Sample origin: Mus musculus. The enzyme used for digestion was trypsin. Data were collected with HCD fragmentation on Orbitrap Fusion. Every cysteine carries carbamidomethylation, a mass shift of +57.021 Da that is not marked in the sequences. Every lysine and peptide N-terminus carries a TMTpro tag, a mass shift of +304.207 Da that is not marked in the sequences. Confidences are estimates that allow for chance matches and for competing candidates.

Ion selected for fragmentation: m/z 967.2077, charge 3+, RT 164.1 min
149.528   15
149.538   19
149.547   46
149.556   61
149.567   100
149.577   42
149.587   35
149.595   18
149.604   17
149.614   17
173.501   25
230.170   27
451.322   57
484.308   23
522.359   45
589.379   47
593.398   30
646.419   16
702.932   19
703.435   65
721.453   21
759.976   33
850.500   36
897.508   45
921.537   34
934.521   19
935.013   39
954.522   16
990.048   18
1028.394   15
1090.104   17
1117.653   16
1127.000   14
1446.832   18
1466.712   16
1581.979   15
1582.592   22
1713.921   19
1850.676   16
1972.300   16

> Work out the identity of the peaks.
y1: 451.322
y2: 522.359
y3: 593.398
y4: 721.453
y5: 850.500
y6: 921.537
b3^2+: 484.308
b5^2+: 589.379
b7^2+: 703.435
b8^2+: 759.976
b10^2+: 897.508
b12^2+: 990.048

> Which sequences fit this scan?
EKTPLIDLCDGQAEQAAK - 0.99